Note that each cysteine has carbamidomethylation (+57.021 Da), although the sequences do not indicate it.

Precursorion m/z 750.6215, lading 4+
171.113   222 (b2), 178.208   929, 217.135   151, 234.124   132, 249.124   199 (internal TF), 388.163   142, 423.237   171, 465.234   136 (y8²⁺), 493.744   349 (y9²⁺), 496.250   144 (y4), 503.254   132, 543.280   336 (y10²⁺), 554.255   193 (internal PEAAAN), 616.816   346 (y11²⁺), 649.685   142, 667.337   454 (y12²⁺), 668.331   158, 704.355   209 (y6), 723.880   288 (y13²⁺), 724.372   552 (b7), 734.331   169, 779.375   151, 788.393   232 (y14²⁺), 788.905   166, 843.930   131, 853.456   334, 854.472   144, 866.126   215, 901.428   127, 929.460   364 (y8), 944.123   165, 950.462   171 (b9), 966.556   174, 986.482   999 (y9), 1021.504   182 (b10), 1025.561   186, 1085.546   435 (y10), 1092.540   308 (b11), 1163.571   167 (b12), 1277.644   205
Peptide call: AVDTVHTPEAAANFELTFVGPQHAGSYR[+14.0157] - probable, 85%
Calculated mass: 2998.4573 Da; Mass error: -0.1 ppm; Backbone bonds with an ion: 15 of 27; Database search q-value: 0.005; Measured neutral mass: 2998.457 Da; Order not fixed by the main ion series: A1-V2, D3-T7, P8-E9, N13-F14, P21-Q22, H23-A24, G25-R28

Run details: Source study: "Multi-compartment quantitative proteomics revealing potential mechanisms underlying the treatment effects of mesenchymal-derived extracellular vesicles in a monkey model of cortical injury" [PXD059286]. The sample comes from Macaca mulatta. Experimental condition: material: depleted plasma; health: cortical injury of primary motor cortex; time: 14 days after injury (before second infusion). Digestion: trypsin. Which instrument and fragmentation? Orbitrap Fusion Lumos and HCD.